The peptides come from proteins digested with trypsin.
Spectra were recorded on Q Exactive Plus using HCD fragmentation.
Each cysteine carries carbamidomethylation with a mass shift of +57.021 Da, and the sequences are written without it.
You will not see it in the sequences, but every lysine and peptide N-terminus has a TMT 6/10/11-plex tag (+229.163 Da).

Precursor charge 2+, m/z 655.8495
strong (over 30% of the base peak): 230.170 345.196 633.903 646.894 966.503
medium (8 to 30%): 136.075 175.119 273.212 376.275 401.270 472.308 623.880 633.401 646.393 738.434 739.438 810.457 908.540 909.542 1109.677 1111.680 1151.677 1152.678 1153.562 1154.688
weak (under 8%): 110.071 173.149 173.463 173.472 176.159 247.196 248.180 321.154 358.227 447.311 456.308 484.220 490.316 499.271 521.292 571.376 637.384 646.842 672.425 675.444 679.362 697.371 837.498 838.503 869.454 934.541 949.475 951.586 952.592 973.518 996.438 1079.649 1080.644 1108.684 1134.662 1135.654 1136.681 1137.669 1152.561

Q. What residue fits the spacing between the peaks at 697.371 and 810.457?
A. Gap: 113.086 | Match: leucine or isoleucine (L/I) | Residue mass: 113.084

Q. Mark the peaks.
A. 136.075 immonium Y, 175.119 y1, 230.170 whole tag, 321.154 y2-17, 345.196 b1, 484.220 y3-17, 499.271 b3, 646.842 precursor-18^2, 679.362 b5-18, 697.371 b5, 810.457 b6, 869.454 y7, 949.475 y8-17, 966.503 y8, 973.518 b7

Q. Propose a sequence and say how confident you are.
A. DPGPTIYYR 99%